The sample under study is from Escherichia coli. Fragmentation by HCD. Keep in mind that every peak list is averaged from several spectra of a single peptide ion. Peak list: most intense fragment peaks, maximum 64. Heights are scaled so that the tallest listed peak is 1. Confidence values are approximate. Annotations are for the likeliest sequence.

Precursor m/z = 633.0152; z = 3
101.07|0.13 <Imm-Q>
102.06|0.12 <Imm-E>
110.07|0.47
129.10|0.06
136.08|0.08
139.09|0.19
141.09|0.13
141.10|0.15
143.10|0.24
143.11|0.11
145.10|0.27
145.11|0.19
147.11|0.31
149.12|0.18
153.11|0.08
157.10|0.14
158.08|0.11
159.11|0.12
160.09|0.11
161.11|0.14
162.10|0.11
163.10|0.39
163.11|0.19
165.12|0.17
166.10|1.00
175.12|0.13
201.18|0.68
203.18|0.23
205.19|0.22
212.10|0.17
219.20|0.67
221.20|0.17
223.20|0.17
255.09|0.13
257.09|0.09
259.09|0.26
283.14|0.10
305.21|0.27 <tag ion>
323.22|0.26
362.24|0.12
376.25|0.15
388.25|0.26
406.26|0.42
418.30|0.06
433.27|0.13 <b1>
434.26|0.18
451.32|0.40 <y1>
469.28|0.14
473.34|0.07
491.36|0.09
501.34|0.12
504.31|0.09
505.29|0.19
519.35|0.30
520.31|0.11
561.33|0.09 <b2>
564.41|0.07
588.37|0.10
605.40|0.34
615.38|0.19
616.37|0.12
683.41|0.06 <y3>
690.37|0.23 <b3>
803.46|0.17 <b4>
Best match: [+304.2054]-QQEIPNAETMK[+304.2054] (probable, 90%)
Theoretical neutral mass: 1896.0236 Da
Residues whose order the peaks leave open: P5-E8, T9-M10